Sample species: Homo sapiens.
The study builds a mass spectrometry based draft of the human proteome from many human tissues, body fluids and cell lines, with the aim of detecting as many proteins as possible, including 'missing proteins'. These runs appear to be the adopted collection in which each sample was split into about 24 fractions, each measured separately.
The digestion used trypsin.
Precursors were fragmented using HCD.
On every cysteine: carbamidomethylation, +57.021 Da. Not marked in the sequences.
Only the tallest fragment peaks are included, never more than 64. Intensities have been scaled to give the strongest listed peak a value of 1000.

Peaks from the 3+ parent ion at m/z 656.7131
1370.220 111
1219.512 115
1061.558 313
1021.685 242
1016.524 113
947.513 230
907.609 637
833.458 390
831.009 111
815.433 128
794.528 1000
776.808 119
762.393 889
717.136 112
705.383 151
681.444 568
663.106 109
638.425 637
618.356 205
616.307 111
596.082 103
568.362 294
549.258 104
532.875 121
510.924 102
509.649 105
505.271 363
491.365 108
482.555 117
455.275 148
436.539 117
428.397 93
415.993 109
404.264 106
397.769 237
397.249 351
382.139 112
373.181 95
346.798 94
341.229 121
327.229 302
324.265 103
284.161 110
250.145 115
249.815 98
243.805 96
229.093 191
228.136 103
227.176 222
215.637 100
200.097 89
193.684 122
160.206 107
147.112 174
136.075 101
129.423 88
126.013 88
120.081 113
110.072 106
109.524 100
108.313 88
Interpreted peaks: b7+ (794.528); y8+ (762.393); b8+ (907.609); b6+ (681.444); y5+ (505.271); b5+ (568.362); b7++ (397.769); internal LL (227.176); y6+ (618.356); internal NN (229.093); y1+ (147.112); y7+ (705.383); b4+ (455.275); y9-H2O+ (815.433); b6++ (341.229); b4++ (228.136)
Ranking: {"GLQRLLLINNAGSLGDVSK": "99%"}
Modified residues: none
Formula: C85H150N26O27
Calculated monoisotopic mass: 1967.1164 Da
Precursor mass error: +0.6 ppm
Bonds covered: 10 of 18
Species: Homo sapiens
Precursor neutral mass: 1967.117 Da
Order not fixed by the main ion series: G1-R4, N9-A11, G15-S18